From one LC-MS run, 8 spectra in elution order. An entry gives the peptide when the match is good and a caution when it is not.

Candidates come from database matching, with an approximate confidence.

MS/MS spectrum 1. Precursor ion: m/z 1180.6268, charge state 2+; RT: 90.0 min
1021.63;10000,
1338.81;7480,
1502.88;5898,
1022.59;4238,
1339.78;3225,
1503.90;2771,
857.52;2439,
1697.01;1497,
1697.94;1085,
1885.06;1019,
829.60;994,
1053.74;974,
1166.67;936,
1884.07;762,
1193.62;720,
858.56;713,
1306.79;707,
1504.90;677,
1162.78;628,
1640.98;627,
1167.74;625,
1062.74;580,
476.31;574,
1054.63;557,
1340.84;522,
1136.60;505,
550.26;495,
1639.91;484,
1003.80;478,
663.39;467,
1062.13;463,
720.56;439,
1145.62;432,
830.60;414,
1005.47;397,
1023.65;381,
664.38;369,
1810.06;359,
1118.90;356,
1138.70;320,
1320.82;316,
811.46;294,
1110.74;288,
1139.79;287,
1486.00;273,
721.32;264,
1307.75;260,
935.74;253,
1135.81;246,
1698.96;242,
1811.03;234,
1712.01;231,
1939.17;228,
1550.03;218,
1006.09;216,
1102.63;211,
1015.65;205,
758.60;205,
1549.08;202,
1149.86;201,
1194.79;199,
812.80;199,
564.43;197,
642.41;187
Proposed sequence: VHLAEIGHPVIGDPLYGDSTLR at M+1 - almost certain, 99%
Interpreted peaks:
1021.63;10000 <y9>,
1338.81;7480 <b13>,
1502.88;5898 <y14>,
1022.59;4238 <y9 iso1>,
1339.78;3225 <b13 iso1>,
1503.90;2771 <y14 iso1>,
857.52;2439 <b8>,
1697.01;1497 <y16>,
1697.94;1085 <y16 iso1>,
1885.06;1019 <b18 iso1>,
829.60;994 <a8>,
1053.74;974 <b10>,
1166.67;936 <b11>,
1884.07;762 <b18>,
1193.62;720 <y11>,
858.56;713 <b8 iso1>,
1306.79;707 <y12>,
1504.90;677 <n/a>,
1162.78;628 <n/a>,
1640.98;627 <n/a>,
1167.74;625 <b11 iso1>,
1062.74;580 <n/a>,
476.31;574 <y4>,
1054.63;557 <b10 iso1>,
1340.84;522 <n/a>,
1136.60;505 <y10>,
550.26;495 <b5>,
1639.91;484 <y15>,
1003.80;478 <n/a>,
663.39;467 <b6>,
1062.13;463 <y20(2+)>,
720.56;439 <b7>,
1145.62;432 <n/a>,
830.60;414 <n/a>,
1005.47;397 <n/a>,
1023.65;381 <n/a>,
664.38;369 <n/a>,
1810.06;359 <y17>,
1118.90;356 <n/a>,
1138.70;320 <n/a>,
1320.82;316 <b13-H2O>,
811.46;294 <y7>,
1110.74;288 <n/a>,
1139.79;287 <n/a>,
1486.00;273 <n/a>,
721.32;264 <n/a>,
1307.75;260 <y12 iso1>,
935.74;253 <n/a>,
1135.81;246 <n/a>,
1698.96;242 <n/a>,
1811.03;234 <y17 iso1>,
1712.01;231 <b16>,
1939.17;228 <y18>,
1550.03;218 <b15 iso1>,
1006.09;216 <n/a>,
1102.63;211 <n/a>,
1015.65;205 <n/a>,
758.60;205 <n/a>,
1549.08;202 <b15>,
1149.86;201 <n/a>,
1194.79;199 <y11 iso1>,
812.80;199 <n/a>,
564.43;197 <n/a>,
642.41;187 <n/a>

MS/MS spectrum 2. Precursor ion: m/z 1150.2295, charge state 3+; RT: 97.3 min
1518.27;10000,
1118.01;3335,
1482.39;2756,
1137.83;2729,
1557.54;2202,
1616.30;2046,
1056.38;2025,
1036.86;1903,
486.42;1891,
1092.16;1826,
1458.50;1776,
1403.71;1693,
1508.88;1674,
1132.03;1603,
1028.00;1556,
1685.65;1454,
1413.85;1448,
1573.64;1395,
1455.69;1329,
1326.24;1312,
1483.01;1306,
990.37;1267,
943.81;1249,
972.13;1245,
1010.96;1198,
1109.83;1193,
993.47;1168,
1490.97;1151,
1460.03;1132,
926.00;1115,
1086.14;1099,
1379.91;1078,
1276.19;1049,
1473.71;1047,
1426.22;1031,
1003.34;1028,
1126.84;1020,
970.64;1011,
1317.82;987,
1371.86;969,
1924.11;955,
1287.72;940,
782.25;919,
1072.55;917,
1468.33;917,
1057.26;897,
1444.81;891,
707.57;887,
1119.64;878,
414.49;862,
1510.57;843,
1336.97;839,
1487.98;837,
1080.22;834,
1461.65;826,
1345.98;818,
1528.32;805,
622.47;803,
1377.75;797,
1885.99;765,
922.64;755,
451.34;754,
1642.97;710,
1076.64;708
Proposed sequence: TIVFNTNHQELDGSETVVSGASC(cam)TTN(deam)SLAPVAK - less likely, 30%; alternatively TIVFN(deam)TNHQELDGSETVVSGASC(cam)TTNSLAPVAK - less likely, 10%; alternatively TIVFNTN(deam)HQELDGSETVVSGASC(cam)TTNSLAPVAK - less likely, 5%
Localization is not certain.
Interpreted peaks under the best match:
1518.27;10000 <b29(2+)>,
1118.01;3335 <n/a>,
1482.39;2756 <n/a>,
1137.83;2729 <n/a>,
1557.54;2202 <n/a>,
1616.30;2046 <b31(2+)>,
1056.38;2025 <n/a>,
1036.86;1903 <b19(2+)>,
486.42;1891 <n/a>,
1092.16;1826 <n/a>,
1458.50;1776 <n/a>,
1403.71;1693 <n/a>,
1508.88;1674 <n/a>,
1132.03;1603 <n/a>,
1028.00;1556 <n/a>,
1685.65;1454 <b15>,
1413.85;1448 <n/a>,
1573.64;1395 <n/a>,
1455.69;1329 <n/a>,
1326.24;1312 <n/a>,
1483.01;1306 <b28(2+)>,
990.37;1267 <y20(2+)>,
943.81;1249 <b17(2+)>,
972.13;1245 <n/a>,
1010.96;1198 <n/a>,
1109.83;1193 <n/a>,
993.47;1168 <b18(2+)>,
1490.97;1151 <n/a>,
1460.03;1132 <n/a>,
926.00;1115 <n/a>,
1086.14;1099 <n/a>,
1379.91;1078 <n/a>,
1276.19;1049 <n/a>,
1473.71;1047 <b28-H2O(2+)>,
1426.22;1031 <b27(2+)>,
1003.34;1028 <n/a>,
1126.84;1020 <n/a>,
970.64;1011 <n/a>,
1317.82;987 <n/a>,
1371.86;969 <n/a>,
1924.11;955 <n/a>,
1287.72;940 <n/a>,
782.25;919 <n/a>,
1072.55;917 <n/a>,
1468.33;917 <n/a>,
1057.26;897 <n/a>,
1444.81;891 <n/a>,
707.57;887 <n/a>,
1119.64;878 <n/a>,
414.49;862 <y4>,
1510.57;843 <n/a>,
1336.97;839 <n/a>,
1487.98;837 <n/a>,
1080.22;834 <n/a>,
1461.65;826 <n/a>,
1345.98;818 <n/a>,
1528.32;805 <n/a>,
622.47;803 <n/a>,
1377.75;797 <y14>,
1885.99;765 <b17>,
922.64;755 <n/a>,
451.34;754 <y9(2+)>,
1642.97;710 <b32-H2O(2+)>,
1076.64;708 <y22(2+)>

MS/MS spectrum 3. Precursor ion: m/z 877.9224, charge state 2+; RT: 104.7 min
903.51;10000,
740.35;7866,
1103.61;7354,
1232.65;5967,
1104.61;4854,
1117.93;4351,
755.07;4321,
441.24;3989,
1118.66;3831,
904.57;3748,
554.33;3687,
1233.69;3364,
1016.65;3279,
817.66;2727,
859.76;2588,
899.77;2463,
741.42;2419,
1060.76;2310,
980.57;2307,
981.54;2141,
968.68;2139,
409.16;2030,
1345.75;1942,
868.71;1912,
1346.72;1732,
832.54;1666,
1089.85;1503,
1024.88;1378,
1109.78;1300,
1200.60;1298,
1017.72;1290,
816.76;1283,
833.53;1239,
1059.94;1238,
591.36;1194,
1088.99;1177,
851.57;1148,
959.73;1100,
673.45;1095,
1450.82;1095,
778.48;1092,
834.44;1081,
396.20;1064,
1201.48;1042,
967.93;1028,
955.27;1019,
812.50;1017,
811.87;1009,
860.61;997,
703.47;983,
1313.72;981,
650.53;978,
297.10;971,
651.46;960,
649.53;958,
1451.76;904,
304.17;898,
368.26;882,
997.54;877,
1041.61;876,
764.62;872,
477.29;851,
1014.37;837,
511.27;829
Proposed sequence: MNYLESLYWIHER at M+1 - almost certain, 99%
Interpreted peaks:
903.51;10000 <y6>,
740.35;7866 <y5>,
1103.61;7354 <y8>,
1232.65;5967 <y9>,
1104.61;4854 <y8 iso1>,
1117.93;4351 <n/a>,
755.07;4321 <y11(2+)>,
441.24;3989 <y3>,
1118.66;3831 <n/a>,
904.57;3748 <y6 iso1>,
554.33;3687 <y4>,
1233.69;3364 <y9 iso1>,
1016.65;3279 <y7>,
817.66;2727 <n/a>,
859.76;2588 <n/a>,
899.77;2463 <n/a>,
741.42;2419 <y5 iso1>,
1060.76;2310 <n/a>,
980.57;2307 <n/a>,
981.54;2141 <n/a>,
968.68;2139 <n/a>,
409.16;2030 <b3>,
1345.75;1942 <y10>,
868.71;1912 <parent-H2O(2+)>,
1346.72;1732 <y10 iso1>,
832.54;1666 <n/a>,
1089.85;1503 <n/a>,
1024.88;1378 <n/a>,
1109.78;1300 <n/a>,
1200.60;1298 <b9>,
1017.72;1290 <y7 iso1>,
816.76;1283 <n/a>,
833.53;1239 <n/a>,
1059.94;1238 <n/a>,
591.36;1194 <n/a>,
1088.99;1177 <n/a>,
851.57;1148 <b7>,
959.73;1100 <n/a>,
673.45;1095 <y10(2+)>,
1450.82;1095 <b11>,
778.48;1092 <n/a>,
834.44;1081 <n/a>,
396.20;1064 <n/a>,
1201.48;1042 <b9 iso1>,
967.93;1028 <n/a>,
955.27;1019 <n/a>,
812.50;1017 <n/a>,
811.87;1009 <y12(2+)>,
860.61;997 <n/a>,
703.47;983 <n/a>,
1313.72;981 <b10>,
650.53;978 <n/a>,
297.10;971 <n/a>,
651.46;960 <n/a>,
649.53;958 <n/a>,
1451.76;904 <b11 iso1>,
304.17;898 <y2>,
368.26;882 <n/a>,
997.54;877 <b8-NH3>,
1041.61;876 <n/a>,
764.62;872 <n/a>,
477.29;851 <n/a>,
1014.37;837 <b8>,
511.27;829 <n/a>

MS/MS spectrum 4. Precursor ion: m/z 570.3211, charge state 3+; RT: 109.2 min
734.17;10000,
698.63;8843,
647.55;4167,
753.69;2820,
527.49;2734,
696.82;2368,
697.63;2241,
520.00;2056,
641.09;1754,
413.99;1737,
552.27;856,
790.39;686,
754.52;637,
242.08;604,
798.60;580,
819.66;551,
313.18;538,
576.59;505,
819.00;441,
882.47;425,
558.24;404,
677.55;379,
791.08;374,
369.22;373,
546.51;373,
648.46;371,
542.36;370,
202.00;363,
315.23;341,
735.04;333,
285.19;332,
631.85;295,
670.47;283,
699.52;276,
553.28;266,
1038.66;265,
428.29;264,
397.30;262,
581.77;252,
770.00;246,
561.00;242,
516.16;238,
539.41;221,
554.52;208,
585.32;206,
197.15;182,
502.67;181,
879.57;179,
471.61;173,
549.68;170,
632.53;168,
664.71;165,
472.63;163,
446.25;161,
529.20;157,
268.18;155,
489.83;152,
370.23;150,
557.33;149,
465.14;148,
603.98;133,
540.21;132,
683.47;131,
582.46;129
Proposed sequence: AGLADEIPDIKIEVPK at M+1 - almost certain, 99%
Interpreted peaks:
734.17;10000 <y13(2+)>,
698.63;8843 <y12(2+)>,
647.55;4167 <n/a>,
753.69;2820 <n/a>,
527.49;2734 <y14(3+)>,
696.82;2368 <n/a>,
697.63;2241 <n/a>,
520.00;2056 <y9(2+)>,
641.09;1754 <y11(2+)>,
413.99;1737 <y7(2+)>,
552.27;856 <n/a>,
790.39;686 <y14(2+)>,
754.52;637 <n/a>,
242.08;604 <b3>,
798.60;580 <n/a>,
819.66;551 <n/a>,
313.18;538 <b4>,
576.59;505 <y10(2+)>,
819.00;441 <y15(2+)>,
882.47;425 <b9>,
558.24;404 <n/a>,
677.55;379 <n/a>,
791.08;374 <n/a>,
369.22;373 <n/a>,
546.51;373 <n/a>,
648.46;371 <n/a>,
542.36;370 <n/a>,
202.00;363 <n/a>,
315.23;341 <n/a>,
735.04;333 <n/a>,
285.19;332 <n/a>,
631.85;295 <n/a>,
670.47;283 <b7>,
699.52;276 <n/a>,
553.28;266 <n/a>,
1038.66;265 <y9>,
428.29;264 <b5>,
397.30;262 <n/a>,
581.77;252 <n/a>,
770.00;246 <n/a>,
561.00;242 <n/a>,
516.16;238 <n/a>,
539.41;221 <n/a>,
554.52;208 <n/a>,
585.32;206 <y5>,
197.15;182 <n/a>,
502.67;181 <n/a>,
879.57;179 <n/a>,
471.61;173 <n/a>,
549.68;170 <n/a>,
632.53;168 <n/a>,
664.71;165 <n/a>,
472.63;163 <n/a>,
446.25;161 <n/a>,
529.20;157 <n/a>,
268.18;155 <n/a>,
489.83;152 <n/a>,
370.23;150 <n/a>,
557.33;149 <n/a>,
465.14;148 <n/a>,
603.98;133 <n/a>,
540.21;132 <n/a>,
683.47;131 <n/a>,
582.46;129 <n/a>

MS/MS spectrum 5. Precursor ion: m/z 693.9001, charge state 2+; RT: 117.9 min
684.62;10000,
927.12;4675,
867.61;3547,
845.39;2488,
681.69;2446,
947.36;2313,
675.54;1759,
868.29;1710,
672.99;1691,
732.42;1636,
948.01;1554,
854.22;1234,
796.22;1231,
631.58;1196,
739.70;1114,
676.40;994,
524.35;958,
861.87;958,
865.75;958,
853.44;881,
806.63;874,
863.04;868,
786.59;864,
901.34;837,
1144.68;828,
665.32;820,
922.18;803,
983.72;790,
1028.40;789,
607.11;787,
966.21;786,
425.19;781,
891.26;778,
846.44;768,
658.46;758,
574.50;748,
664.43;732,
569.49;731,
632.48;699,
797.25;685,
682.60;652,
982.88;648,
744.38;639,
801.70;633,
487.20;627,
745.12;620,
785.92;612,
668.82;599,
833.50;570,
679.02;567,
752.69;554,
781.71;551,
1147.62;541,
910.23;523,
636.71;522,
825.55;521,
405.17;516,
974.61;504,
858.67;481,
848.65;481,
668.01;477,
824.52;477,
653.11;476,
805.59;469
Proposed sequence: QIEAVLTLLEEK at M+1 - almost certain, 99%
Interpreted peaks:
684.62;10000 <parent-H2O(2+)>,
927.12;4675 <n/a>,
867.61;3547 <n/a>,
845.39;2488 <y7>,
681.69;2446 <n/a>,
947.36;2313 <n/a>,
675.54;1759 <n/a>,
868.29;1710 <b8>,
672.99;1691 <n/a>,
732.42;1636 <y6>,
948.01;1554 <n/a>,
854.22;1234 <n/a>,
796.22;1231 <n/a>,
631.58;1196 <y5>,
739.70;1114 <n/a>,
676.40;994 <n/a>,
524.35;958 <b5-NH3>,
861.87;958 <n/a>,
865.75;958 <n/a>,
853.44;881 <n/a>,
806.63;874 <n/a>,
863.04;868 <n/a>,
786.59;864 <n/a>,
901.34;837 <n/a>,
1144.68;828 <y10>,
665.32;820 <n/a>,
922.18;803 <n/a>,
983.72;790 <n/a>,
1028.40;789 <n/a>,
607.11;787 <n/a>,
966.21;786 <n/a>,
425.19;781 <b4-NH3>,
891.26;778 <n/a>,
846.44;768 <y7 iso1>,
658.46;758 <n/a>,
574.50;748 <n/a>,
664.43;732 <n/a>,
569.49;731 <n/a>,
632.48;699 <n/a>,
797.25;685 <n/a>,
682.60;652 <n/a>,
982.88;648 <n/a>,
744.38;639 <n/a>,
801.70;633 <n/a>,
487.20;627 <n/a>,
745.12;620 <n/a>,
785.92;612 <n/a>,
668.82;599 <n/a>,
833.50;570 <n/a>,
679.02;567 <n/a>,
752.69;554 <n/a>,
781.71;551 <n/a>,
1147.62;541 <n/a>,
910.23;523 <n/a>,
636.71;522 <n/a>,
825.55;521 <n/a>,
405.17;516 <y3>,
974.61;504 <n/a>,
858.67;481 <n/a>,
848.65;481 <n/a>,
668.01;477 <n/a>,
824.52;477 <n/a>,
653.11;476 <n/a>,
805.59;469 <n/a>

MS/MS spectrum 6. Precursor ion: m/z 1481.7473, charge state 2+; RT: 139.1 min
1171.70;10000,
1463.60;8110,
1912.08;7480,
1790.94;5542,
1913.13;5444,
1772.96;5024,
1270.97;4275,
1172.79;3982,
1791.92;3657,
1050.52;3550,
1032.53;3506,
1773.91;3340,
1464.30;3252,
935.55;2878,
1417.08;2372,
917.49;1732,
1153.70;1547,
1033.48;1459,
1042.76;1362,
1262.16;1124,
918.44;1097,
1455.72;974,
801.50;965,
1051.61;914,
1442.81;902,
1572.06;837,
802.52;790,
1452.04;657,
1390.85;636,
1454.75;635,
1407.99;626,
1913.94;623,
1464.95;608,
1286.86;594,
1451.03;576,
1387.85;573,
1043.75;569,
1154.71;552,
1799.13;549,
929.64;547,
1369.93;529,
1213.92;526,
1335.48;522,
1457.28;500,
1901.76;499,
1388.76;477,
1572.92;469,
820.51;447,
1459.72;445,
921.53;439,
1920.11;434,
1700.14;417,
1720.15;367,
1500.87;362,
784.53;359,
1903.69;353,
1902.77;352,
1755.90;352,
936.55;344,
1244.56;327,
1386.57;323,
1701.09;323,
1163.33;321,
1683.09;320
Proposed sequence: EYENRKDDIVQAITDELGAPLSLSER at M+1 - almost certain, 99%
Interpreted peaks:
1171.70;10000 <y11>,
1463.60;8110 <n/a>,
1912.08;7480 <y18>,
1790.94;5542 <b15>,
1913.13;5444 <y18 iso1>,
1772.96;5024 <b15-H2O>,
1270.97;4275 <y23(2+)>,
1172.79;3982 <y11 iso1>,
1791.92;3657 <b15 iso1>,
1050.52;3550 <b8>,
1032.53;3506 <b8-H2O>,
1773.91;3340 <b15-H2O iso1>,
1464.30;3252 <n/a>,
935.55;2878 <b7>,
1417.08;2372 <y25(2+)>,
917.49;1732 <b7-H2O>,
1153.70;1547 <y11-H2O>,
1033.48;1459 <n/a>,
1042.76;1362 <y10>,
1262.16;1124 <n/a>,
918.44;1097 <n/a>,
1455.72;974 <n/a>,
801.50;965 <y7>,
1051.61;914 <b8 iso1>,
1442.81;902 <n/a>,
1572.06;837 <y15>,
802.52;790 <n/a>,
1452.04;657 <n/a>,
1390.85;636 <b11>,
1454.75;635 <n/a>,
1407.99;626 <n/a>,
1913.94;623 <n/a>,
1464.95;608 <n/a>,
1286.86;594 <y12>,
1451.03;576 <n/a>,
1387.85;573 <y13>,
1043.75;569 <y10 iso1>,
1154.71;552 <n/a>,
1799.13;549 <y17>,
929.64;547 <y9>,
1369.93;529 <n/a>,
1213.92;526 <y22(2+)>,
1335.48;522 <y24(2+)>,
1457.28;500 <n/a>,
1901.76;499 <n/a>,
1388.76;477 <y13 iso1>,
1572.92;469 <y15 iso1>,
820.51;447 <b6>,
1459.72;445 <n/a>,
921.53;439 <n/a>,
1920.11;434 <b16>,
1700.14;417 <n/a>,
1720.15;367 <n/a>,
1500.87;362 <y14>,
784.53;359 <y7-NH3>,
1903.69;353 <n/a>,
1902.77;352 <n/a>,
1755.90;352 <n/a>,
936.55;344 <b7 iso1>,
1244.56;327 <n/a>,
1386.57;323 <n/a>,
1701.09;323 <n/a>,
1163.33;321 <n/a>,
1683.09;320 <n/a>

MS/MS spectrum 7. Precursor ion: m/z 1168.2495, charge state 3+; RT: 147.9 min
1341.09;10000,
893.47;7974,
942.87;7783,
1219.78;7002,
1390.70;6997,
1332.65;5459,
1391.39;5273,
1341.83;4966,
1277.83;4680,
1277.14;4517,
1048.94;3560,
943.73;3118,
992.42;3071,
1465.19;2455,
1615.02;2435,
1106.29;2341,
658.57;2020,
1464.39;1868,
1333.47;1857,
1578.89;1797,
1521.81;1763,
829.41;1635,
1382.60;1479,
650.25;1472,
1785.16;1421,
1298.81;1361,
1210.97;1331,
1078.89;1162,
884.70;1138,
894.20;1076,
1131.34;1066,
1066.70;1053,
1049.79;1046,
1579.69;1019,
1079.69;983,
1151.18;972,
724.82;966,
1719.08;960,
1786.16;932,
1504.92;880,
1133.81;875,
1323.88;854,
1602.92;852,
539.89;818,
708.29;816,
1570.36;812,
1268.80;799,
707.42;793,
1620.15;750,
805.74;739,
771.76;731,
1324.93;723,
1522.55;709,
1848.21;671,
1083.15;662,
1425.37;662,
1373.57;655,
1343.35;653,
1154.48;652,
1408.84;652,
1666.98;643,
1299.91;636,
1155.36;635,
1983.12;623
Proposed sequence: IYADNFVQDLNNLVVGANEDGYH(cam)LINVNVGR - more likely than not, 70%
Interpreted peaks:
1341.09;10000 <y24(2+)>,
893.47;7974 <n/a>,
942.87;7783 <y17(2+)>,
1219.78;7002 <n/a>,
1390.70;6997 <y25(2+)>,
1332.65;5459 <n/a>,
1391.39;5273 <n/a>,
1341.83;4966 <n/a>,
1277.83;4680 <n/a>,
1277.14;4517 <y23(2+)>,
1048.94;3560 <y19(2+)>,
943.73;3118 <n/a>,
992.42;3071 <y18(2+)>,
1465.19;2455 <n/a>,
1615.02;2435 <n/a>,
1106.29;2341 <n/a>,
658.57;2020 <y6>,
1464.39;1868 <n/a>,
1333.47;1857 <n/a>,
1578.89;1797 <n/a>,
1521.81;1763 <n/a>,
829.41;1635 <y14(2+)>,
1382.60;1479 <n/a>,
650.25;1472 <y11(2+)>,
1785.16;1421 <n/a>,
1298.81;1361 <y11>,
1210.97;1331 <n/a>,
1078.89;1162 <n/a>,
884.70;1138 <n/a>,
894.20;1076 <y24(3+)>,
1131.34;1066 <n/a>,
1066.70;1053 <b9>,
1049.79;1046 <n/a>,
1579.69;1019 <n/a>,
1079.69;983 <n/a>,
1151.18;972 <n/a>,
724.82;966 <n/a>,
1719.08;960 <b15>,
1786.16;932 <n/a>,
1504.92;880 <n/a>,
1133.81;875 <n/a>,
1323.88;854 <n/a>,
1602.92;852 <b14-NH3>,
539.89;818 <y9(2+)>,
708.29;816 <n/a>,
1570.36;812 <n/a>,
1268.80;799 <n/a>,
707.42;793 <n/a>,
1620.15;750 <n/a>,
805.74;739 <n/a>,
771.76;731 <n/a>,
1324.93;723 <n/a>,
1522.55;709 <n/a>,
1848.21;671 <n/a>,
1083.15;662 <n/a>,
1425.37;662 <n/a>,
1373.57;655 <n/a>,
1343.35;653 <n/a>,
1154.48;652 <n/a>,
1408.84;652 <n/a>,
1666.98;643 <n/a>,
1299.91;636 <y11 iso1>,
1155.36;635 <n/a>,
1983.12;623 <y18>

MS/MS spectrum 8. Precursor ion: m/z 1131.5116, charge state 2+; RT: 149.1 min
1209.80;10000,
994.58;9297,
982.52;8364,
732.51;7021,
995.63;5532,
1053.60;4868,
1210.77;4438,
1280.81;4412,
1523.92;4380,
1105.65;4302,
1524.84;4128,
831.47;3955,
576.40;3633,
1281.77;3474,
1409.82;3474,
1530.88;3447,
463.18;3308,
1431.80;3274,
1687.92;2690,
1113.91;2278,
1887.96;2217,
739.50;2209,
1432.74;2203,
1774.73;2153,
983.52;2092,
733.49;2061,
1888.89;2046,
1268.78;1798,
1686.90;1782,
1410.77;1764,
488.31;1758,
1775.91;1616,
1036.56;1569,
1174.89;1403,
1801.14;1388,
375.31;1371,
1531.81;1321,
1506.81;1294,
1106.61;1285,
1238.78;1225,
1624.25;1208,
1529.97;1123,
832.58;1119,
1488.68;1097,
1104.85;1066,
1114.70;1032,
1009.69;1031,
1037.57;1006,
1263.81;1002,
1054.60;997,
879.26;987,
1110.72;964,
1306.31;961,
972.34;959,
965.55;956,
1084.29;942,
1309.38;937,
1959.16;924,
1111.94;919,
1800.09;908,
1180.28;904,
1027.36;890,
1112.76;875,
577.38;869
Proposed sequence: (cam)-FEELYNEASQYVDELAER - more likely than not, 70%
Interpreted peaks:
1209.80;10000 <y10>,
994.58;9297 <y8>,
982.52;8364 <b7>,
732.51;7021 <y6>,
995.63;5532 <y8 iso1>,
1053.60;4868 <b8>,
1210.77;4438 <y10 iso1>,
1280.81;4412 <y11>,
1523.92;4380 <y13>,
1105.65;4302 <n/a>,
1524.84;4128 <y13 iso1>,
831.47;3955 <y7>,
576.40;3633 <b4>,
1281.77;3474 <y11 iso1>,
1409.82;3474 <y12>,
1530.88;3447 <b12>,
463.18;3308 <b3>,
1431.80;3274 <b11>,
1687.92;2690 <n/a>,
1113.91;2278 <n/a>,
1887.96;2217 <b15>,
739.50;2209 <b5>,
1432.74;2203 <b11 iso1>,
1774.73;2153 <b14>,
983.52;2092 <b7 iso1>,
733.49;2061 <y6 iso1>,
1888.89;2046 <b15 iso1>,
1268.78;1798 <b10>,
1686.90;1782 <y14>,
1410.77;1764 <y12 iso1>,
488.31;1758 <y4>,
1775.91;1616 <b14 iso1>,
1036.56;1569 <b8-NH3>,
1174.89;1403 <n/a>,
1801.14;1388 <n/a>,
375.31;1371 <y3>,
1531.81;1321 <b12 iso1>,
1506.81;1294 <y13-NH3>,
1106.61;1285 <n/a>,
1238.78;1225 <n/a>,
1624.25;1208 <n/a>,
1529.97;1123 <n/a>,
832.58;1119 <y7 iso1>,
1488.68;1097 <n/a>,
1104.85;1066 <n/a>,
1114.70;1032 <n/a>,
1009.69;1031 <n/a>,
1037.57;1006 <b8-NH3 iso1>,
1263.81;1002 <y11-NH3>,
1054.60;997 <b8 iso1>,
879.26;987 <n/a>,
1110.72;964 <n/a>,
1306.31;961 <n/a>,
972.34;959 <n/a>,
965.55;956 <b7-NH3>,
1084.29;942 <n/a>,
1309.38;937 <n/a>,
1959.16;924 <b16>,
1111.94;919 <n/a>,
1800.09;908 <y15>,
1180.28;904 <n/a>,
1027.36;890 <n/a>,
1112.76;875 <n/a>,
577.38;869 <b4 iso1>

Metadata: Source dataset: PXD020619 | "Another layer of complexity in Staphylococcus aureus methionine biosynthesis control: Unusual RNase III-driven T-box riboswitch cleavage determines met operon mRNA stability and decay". The specimen is from Staphylococcus aureus subsp. aureus str. Newman. Recorded for this sample: strain: Newman; material: cells; medium: chemically defined medium without methionine; treatment: methionine addition after methionine deprivation; dose: 10 mM methionine; time: 240 min after methionine addition; method: Orbitrap Elite, label-free. The proteins were cleaved with trypsin. Precursor fragmentation: CID. Fragment tolerance: 0.5 m/z.